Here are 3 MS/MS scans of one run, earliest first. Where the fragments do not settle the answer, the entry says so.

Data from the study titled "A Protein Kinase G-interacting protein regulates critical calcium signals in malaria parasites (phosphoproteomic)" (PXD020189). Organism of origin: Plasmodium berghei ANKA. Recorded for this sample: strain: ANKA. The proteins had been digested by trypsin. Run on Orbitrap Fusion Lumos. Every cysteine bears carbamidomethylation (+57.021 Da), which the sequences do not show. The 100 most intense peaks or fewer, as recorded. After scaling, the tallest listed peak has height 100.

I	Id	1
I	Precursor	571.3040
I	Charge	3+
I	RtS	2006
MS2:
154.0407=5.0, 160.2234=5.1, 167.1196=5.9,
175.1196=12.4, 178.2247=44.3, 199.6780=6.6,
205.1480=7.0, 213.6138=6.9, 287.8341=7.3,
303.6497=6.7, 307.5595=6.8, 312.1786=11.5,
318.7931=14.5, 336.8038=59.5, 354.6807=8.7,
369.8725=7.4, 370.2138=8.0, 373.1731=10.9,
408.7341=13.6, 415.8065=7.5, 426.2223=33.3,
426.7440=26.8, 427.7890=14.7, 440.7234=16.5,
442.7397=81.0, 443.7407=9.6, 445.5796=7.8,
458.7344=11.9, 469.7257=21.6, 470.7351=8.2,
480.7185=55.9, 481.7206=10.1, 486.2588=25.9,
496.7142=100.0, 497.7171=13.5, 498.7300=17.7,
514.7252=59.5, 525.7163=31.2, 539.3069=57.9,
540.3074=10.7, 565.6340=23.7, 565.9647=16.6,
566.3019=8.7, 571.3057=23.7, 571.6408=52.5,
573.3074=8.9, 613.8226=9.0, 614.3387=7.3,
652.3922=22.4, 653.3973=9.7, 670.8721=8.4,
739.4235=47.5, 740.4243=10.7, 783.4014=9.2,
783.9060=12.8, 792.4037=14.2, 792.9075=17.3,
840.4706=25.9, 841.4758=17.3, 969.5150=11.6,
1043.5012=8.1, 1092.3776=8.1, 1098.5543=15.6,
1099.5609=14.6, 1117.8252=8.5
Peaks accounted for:
mz,ion
175.1196,y1
312.1786,y2
426.2223,y3
213.6138,y3²⁺
539.3069,y4
652.3922,y5
739.4235,y6
370.2138,y6²⁺
840.4706,y7
969.5150,y8
1098.5543,y9
792.4037,y13²⁺
373.1731,b3
486.2588,b4
783.4014,y13-H2O²⁺
1043.5012,b9-NH3
565.6340,prec-NH3³⁺
571.3057,prec³⁺
540.3074,y4+i
565.9647,prec-NH3³⁺+i
566.3019,prec-NH3³⁺+2i
653.3973,y5+i
740.4243,y6+i
783.9060,y13-H2O²⁺+i
792.9075,y13²⁺+i
841.4758,y7+i
1099.5609,y9+i
Interpretation: KEDIKEETSIINHR
Certainty: secure
Explained intensity: 38%; From protein: LCCL domain-containing protein (PBANKA_1300700, A0A509API0); Species: Plasmodium berghei

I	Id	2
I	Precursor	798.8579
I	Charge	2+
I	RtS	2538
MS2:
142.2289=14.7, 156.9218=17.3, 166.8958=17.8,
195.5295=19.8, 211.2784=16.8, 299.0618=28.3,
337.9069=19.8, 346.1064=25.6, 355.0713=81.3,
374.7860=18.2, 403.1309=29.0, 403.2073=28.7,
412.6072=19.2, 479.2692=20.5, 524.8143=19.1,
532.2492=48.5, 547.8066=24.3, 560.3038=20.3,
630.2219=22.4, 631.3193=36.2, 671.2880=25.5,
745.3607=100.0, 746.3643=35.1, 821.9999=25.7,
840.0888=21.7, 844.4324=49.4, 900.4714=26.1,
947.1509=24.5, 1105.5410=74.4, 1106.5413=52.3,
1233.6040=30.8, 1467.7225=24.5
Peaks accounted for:
mz,ion
403.2073,y3
532.2492,y4
631.3193,y5
745.3607,y6
844.4324,y7
1105.5410,y9
1233.6040,y11
346.1064,b3-H2O
403.1309,b4-H2O
746.3643,y6+i
1106.5413,y9+i
Interpretation: ESM[+15.9949]GANFVNVENNR
Certainty: secure
Explained intensity: 50%; From protein: mRNA-binding protein PUF1 (PBANKA_1233500, A0A509ANL1); Species: Plasmodium berghei

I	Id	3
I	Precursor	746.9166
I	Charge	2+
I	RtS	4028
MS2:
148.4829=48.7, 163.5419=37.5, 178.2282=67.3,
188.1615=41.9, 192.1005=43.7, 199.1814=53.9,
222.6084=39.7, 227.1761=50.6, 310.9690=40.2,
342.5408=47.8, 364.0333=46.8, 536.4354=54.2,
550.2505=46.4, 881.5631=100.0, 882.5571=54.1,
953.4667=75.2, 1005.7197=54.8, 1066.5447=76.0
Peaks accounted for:
mz,ion
953.4667,y9
1066.5447,y10
227.1761,b2
199.1814,a2
Interpretation: IISIIDGSGVLYDK
Certainty: uncertain